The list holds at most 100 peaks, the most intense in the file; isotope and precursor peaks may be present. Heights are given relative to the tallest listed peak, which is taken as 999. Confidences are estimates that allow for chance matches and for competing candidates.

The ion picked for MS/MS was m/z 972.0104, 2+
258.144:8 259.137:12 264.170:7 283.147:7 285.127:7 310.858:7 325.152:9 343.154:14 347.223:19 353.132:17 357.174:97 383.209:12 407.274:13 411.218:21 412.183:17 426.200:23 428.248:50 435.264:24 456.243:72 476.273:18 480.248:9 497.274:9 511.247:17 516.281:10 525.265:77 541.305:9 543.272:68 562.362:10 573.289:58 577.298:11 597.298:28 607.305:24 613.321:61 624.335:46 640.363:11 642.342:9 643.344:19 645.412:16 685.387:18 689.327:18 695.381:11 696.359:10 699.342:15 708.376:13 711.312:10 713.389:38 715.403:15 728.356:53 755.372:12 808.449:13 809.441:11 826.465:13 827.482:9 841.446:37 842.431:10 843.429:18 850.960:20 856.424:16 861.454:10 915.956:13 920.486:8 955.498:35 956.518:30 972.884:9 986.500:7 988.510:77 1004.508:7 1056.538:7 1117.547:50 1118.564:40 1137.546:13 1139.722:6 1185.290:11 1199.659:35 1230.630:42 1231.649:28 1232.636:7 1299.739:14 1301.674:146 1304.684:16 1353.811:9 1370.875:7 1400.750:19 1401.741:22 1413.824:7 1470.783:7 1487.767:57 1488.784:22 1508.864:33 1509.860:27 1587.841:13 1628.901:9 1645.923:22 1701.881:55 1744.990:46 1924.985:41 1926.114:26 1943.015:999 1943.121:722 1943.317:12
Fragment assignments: 347.223 y3 +SIK, 476.273 y4 +E, 613.321 y5 +H, 728.356 y6 +D, 841.446 y7 +L, 988.510 y8 +F, 1117.547 y9 +E, 1230.630 y10 +L, 1301.674 y11 +A, 1400.750 y12 +V, 1487.767 y13 +S, 850.960 y15^2 +NV, 357.174 b3 +LEN, 456.243 b4 +V, 543.272 b5 +S, 642.342 b6 +V, 713.389 b7 +A, 826.465 b8 +L, 955.498 b9 +E, 842.431 b15^2, 607.305 y10-NH3^2, 525.265 b5-H2O, 624.335 b6-H2O, 695.381 b7-H2O, 696.359 b7-NH3, 808.449 b8-H2O, 809.441 b8-NH3, 428.248 a4, 685.387 a7, 1943.015 p, 258.144 int SVA, 1401.741 y12 iso1
Best match: LENVSVALEFLDHESIK (prob. 99%)
Calculated mass: 1942.0048 Da
Error: +0.8 ppm
Intensity explained: 55%
Backbone bonds with an ion: 14 of 16
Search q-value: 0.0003
Source protein: Filamin-B (Flnb, Q80X90)
Position in protein: 77-93
Protein's organism: Mus musculus
Measured neutral mass: 1942.006 Da
Order taken from the database: L1-E2, I16-K17

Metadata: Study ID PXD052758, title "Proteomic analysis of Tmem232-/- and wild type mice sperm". Taxonomy: Mus musculus. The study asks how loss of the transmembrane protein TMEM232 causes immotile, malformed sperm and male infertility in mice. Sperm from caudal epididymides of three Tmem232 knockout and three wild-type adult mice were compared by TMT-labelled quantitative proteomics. Recorded for this sample: material: sperm from caudal epididymis; time: 8 weeks old; multiplexed genotypes: Tmem232 knockout and wild type. Proteolysis was carried out with trypsin. The mass spectrometer was timsTOF Pro. Fragments with a clear isotope pattern were recalculated as singly charged ions.